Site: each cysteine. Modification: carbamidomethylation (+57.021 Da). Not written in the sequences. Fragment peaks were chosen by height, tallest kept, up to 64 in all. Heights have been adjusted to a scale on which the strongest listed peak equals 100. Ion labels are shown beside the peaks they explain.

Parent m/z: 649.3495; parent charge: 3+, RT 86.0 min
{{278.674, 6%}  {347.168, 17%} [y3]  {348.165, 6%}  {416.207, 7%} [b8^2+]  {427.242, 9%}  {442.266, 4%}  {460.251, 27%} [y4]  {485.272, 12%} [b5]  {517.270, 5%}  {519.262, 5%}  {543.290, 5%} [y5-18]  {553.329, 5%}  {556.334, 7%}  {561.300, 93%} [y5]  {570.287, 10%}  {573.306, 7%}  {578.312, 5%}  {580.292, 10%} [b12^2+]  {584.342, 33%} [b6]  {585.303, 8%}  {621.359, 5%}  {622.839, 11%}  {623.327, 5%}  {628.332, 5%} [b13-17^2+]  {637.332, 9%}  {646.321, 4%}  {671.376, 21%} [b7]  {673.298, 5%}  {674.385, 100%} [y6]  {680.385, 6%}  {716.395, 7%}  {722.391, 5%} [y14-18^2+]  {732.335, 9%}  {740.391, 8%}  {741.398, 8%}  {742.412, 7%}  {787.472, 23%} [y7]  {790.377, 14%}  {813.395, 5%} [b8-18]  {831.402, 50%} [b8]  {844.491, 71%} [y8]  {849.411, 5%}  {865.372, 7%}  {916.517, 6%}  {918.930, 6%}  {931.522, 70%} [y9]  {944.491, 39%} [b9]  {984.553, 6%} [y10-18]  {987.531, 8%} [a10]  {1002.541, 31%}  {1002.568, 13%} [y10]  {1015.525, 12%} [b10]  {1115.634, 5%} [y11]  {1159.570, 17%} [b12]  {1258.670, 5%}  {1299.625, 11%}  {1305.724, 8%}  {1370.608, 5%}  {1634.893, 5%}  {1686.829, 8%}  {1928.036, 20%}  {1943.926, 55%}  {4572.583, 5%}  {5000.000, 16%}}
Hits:
1) AGKDLVSCLASGLLTIGDR (99%)
Theoretical neutral mass: 1945.0303 Da
Matched intensity: 64%
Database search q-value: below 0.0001
Order not fixed by the main ion series: A1-L5, G17-R19

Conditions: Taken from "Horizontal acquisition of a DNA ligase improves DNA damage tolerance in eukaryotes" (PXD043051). The sample is from Adineta vaga. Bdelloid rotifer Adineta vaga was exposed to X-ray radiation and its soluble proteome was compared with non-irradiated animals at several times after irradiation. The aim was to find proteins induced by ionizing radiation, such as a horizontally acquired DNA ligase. The sample: material: whole animal soluble protein extract. enzyme=trypsin. Spectrometer: timsTOF Pro.